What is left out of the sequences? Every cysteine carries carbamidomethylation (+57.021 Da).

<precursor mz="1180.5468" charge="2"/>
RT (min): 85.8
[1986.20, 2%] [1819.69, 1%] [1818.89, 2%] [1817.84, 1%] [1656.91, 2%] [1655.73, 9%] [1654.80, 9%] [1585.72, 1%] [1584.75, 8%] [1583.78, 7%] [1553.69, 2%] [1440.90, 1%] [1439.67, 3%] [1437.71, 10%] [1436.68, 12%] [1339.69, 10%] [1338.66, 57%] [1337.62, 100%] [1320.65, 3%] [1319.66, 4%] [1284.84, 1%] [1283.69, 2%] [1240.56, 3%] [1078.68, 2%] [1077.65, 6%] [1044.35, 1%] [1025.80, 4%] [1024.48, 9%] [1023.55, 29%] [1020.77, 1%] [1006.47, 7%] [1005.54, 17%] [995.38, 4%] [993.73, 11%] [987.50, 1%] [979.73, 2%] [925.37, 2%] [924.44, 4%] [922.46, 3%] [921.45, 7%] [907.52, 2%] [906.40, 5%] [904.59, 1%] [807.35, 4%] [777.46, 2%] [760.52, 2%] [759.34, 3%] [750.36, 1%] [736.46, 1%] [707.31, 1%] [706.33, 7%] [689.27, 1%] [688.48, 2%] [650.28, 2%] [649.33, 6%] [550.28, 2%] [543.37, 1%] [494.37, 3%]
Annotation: y(4) 494.37 | b(8)-18 759.34 | b(8)-18 M+1 760.52 | b(8) 777.46 | y(7) 807.35 | b(9)-18 906.40 | b(9)-18 M+1 907.52 | y(8) 921.45 | y(8) M+1 922.46 | b(9) 924.44 | b(9) M+1 925.37 | y(18)^2 993.73 | a(10) 995.38 | b(10)-18 1005.54 | b(10) 1023.55 | b(10) M+1 1024.48 | y(10) 1077.65 | y(10) M+1 1078.68 | y(11) 1240.56 | y(12)-18 1319.66 | y(12) 1337.62 | y(12) M+1 1338.66 | y(13) 1436.68 | y(13) M+1 1437.71 | b(14) 1439.67 | y(14) 1583.78 | y(14) M+1 1584.75 | y(15) or b(16) 1654.80
Likeliest peptide: SGETPAYAFVPYGVNTPDGDFR - 0.99
PTMs: none; Chemical formula: C107H150N26O35; Monoisotopic mass: 2359.0757 Da; Error: +1.4 ppm; Share of listed intensity explained: 81%; Bonds covered: 9 of 21; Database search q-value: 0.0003; Order not shown by the fragments: S1-T4, P5-A8, G13-V14, T16-D18, G19-R22

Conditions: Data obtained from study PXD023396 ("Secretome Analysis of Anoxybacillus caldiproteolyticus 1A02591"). The sample was prepared from Thermaerobacillus caldiproteolyticus. Culture supernatant after 12 h at 55°C in casein medium; proteins precipitated with TCA/acetone, denatured in guanidine-HCl, reduced, alkylated, trypsin digested, ZipTip C18 desalted; LC-MS/MS on LTQ Orbitrap Elite. Experimental condition: strain: 1A02591; material: culture supernatant (secretome); medium: casein medium (0.3% casein, 0.2% yeast extract, artificial seawater, pH 7.5); time: 12 h growth at 55°C; extract: TCA/acetone precipitated proteins, trypsin digest; genome: JAEILW000000000. Proteolysis was carried out with trypsin. The peptide ions were fragmented by CID; the mass spectrometer was LTQ Orbitrap Elite. Low-resolution MS/MS; allow 0.5 m/z on fragment masses.